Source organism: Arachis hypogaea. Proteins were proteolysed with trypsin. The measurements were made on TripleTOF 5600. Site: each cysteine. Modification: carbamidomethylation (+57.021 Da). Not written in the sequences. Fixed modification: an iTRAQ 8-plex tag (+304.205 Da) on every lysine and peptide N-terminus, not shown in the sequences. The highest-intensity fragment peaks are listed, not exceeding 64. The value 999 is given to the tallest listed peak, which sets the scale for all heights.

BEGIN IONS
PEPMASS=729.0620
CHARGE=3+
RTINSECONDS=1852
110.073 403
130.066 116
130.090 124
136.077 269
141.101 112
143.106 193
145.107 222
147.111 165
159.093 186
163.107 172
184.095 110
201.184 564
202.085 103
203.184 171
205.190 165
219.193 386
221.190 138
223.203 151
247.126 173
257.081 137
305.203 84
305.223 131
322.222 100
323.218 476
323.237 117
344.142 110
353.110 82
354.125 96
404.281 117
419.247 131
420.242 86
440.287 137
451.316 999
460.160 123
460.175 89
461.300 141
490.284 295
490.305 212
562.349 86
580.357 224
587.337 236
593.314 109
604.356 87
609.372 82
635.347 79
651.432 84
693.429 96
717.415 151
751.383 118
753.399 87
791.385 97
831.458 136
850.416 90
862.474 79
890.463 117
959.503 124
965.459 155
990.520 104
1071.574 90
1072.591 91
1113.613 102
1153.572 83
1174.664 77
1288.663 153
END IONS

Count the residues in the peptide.
Residues: 13.

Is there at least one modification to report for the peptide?
Nope.

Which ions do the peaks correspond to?
451.316 [y1] | 580.357 [y2] | 693.429 [y3] | 1113.613 [y6] | 419.247 [b1] | 490.284 [b2] | 717.415 [b4] | 831.458 [b5] | 959.503 [b6] | 1072.591 [b7] | 562.349 [y2-H2O] | 420.242 [y4-NH3^2] | 136.077 [imm Y]

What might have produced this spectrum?
NALNNQLQEYLEK
Confidence in the match: 0.99
Close rivals: none